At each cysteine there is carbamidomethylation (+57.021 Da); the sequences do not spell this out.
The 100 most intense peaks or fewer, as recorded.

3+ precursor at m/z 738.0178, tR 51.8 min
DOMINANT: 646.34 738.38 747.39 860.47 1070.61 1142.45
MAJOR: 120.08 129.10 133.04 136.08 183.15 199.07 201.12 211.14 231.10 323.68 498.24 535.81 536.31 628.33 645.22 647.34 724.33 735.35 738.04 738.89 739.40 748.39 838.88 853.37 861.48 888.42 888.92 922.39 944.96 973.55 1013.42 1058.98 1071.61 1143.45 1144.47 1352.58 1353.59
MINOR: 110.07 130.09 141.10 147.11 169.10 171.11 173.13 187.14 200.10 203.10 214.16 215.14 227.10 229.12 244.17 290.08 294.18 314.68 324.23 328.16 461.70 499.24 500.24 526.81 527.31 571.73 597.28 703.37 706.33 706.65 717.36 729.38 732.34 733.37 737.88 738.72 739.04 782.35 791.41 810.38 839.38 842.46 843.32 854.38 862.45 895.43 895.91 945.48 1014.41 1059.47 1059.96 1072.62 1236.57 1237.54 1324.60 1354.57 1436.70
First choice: APMPTPEECEPLLTPSSLDK
Confidence in the match: probable
Molecular formula: C95H154N22O34S2
Mass error: -5.6 ppm
Residues the ladder does not order: A1-P2, M3-T5, P6-E7, P15-D19
What each peak is: 129.10 = y1-H2O; 130.09 = y1-NH3; 133.04 = Imm-C(cam); 141.10 = a2; 147.11 = y1; 169.10 = b2; 173.13 = internal SL-CO; 183.15 = internal PL-CO; 187.14 = internal LT-CO; 201.12 = internal SL; 211.14 = internal PL; 215.14 = internal LT; 227.10 = internal PE; 229.12 = internal LD; 290.08 = internal EC; 323.68 = y6²⁺; 324.23 = internal PLL; 498.24 = b5; 499.24 = b5 iso1; 526.81 = y10-H2O²⁺; 527.31 = y10-H2O²⁺ iso1; 535.81 = y10²⁺; 536.31 = y10²⁺ iso1; 628.33 = y6-H2O; 645.22 = internal PEECE; 646.34 = y6; 647.34 = y6 iso1; 706.33 = b7-H2O; 724.33 = b7; 729.38 = y7-H2O; 732.34 = precursor-NH3³⁺; 747.39 = y7; 748.39 = y7 iso1; 842.46 = y8-H2O; 853.37 = b8; 854.38 = b8 iso1; 860.47 = y8; 861.48 = y8 iso1; 973.55 = y9; 1013.42 = b9; 1070.61 = y10; 1071.61 = y10 iso1; 1142.45 = b10; 1143.45 = b10 iso1; 1352.58 = b12

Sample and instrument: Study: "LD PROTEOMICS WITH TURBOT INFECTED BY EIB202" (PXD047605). The biological material was derived from Scophthalmus maximus. Conditions of this sample: material: liver lipid droplets; time: 48 hours post-injection; treatment: PBS injection (control). Cleavage enzyme: trypsin. The mass spectrometer used was Q Exactive HF, with HCD as the fragmentation method.